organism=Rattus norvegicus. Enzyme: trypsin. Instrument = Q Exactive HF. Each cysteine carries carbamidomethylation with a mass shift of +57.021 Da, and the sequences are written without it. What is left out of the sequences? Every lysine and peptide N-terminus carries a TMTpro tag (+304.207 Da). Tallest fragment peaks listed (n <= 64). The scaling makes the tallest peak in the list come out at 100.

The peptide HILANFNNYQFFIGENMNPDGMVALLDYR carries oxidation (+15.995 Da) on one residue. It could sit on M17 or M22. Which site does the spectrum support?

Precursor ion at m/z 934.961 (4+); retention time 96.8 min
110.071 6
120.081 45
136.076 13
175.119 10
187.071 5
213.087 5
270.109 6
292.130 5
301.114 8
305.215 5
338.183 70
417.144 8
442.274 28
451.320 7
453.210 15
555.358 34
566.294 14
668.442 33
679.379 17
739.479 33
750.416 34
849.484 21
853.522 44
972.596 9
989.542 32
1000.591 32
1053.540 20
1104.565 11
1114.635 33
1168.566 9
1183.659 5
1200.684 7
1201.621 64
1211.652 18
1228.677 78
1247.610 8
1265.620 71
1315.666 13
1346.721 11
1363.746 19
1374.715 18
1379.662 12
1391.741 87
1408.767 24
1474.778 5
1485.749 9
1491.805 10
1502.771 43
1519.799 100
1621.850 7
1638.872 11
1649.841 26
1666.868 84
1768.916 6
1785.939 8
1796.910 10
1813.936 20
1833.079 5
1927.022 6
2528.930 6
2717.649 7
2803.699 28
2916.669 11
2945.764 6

The modification is located at M22, i.e. HILANFNNYQFFIGENMNPDGM(+15.99)VALLDYR. Placement on M22 fits y9 at 1053.540, y11 at 1265.620 and y12 at 1379.662; placement on M17 does not.

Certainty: very high
Interpreted peaks: H immonium = 110.071 | F immonium = 120.081 | Y immonium = 136.076 | y1 = 175.119 | internal GE = 187.071 | internal PD = 213.087 | internal PDG = 270.109 | internal YQ = 292.130 | internal GEN = 301.114 | tag ion = 305.215 | y2 = 338.183 | internal PDGM(+15.99) = 417.144 | b1 = 442.274 | y3 = 453.210 | b2 = 555.358 | y4 = 566.294 | b3 = 668.442 | y5 = 679.379 | b4 = 739.479 | y6 = 750.416 | y7 = 849.484 | b5 = 853.522 | a6 = 972.596 | y9-64 = 989.542 | b6 = 1000.591 | y9 = 1053.540 | y10-64 = 1104.565 | b7 = 1114.635 | y10 = 1168.566 | a8 = 1200.684 | y11-64 = 1201.621 | b8-17 = 1211.652 | b8 = 1228.677 | y11-18 = 1247.610 | y11 = 1265.620 | y12-64 = 1315.666 | a9 = 1363.746 | b9-17 = 1374.715 | y12 = 1379.662 | b9 = 1391.741 | a10 = 1491.805 | b10-17 = 1502.771 | b10 = 1519.799 | a11 = 1638.872 | b11-17 = 1649.841 | b11 = 1666.868 | a12 = 1785.939 | b12-17 = 1796.910 | b12 = 1813.936 | b13 = 1927.022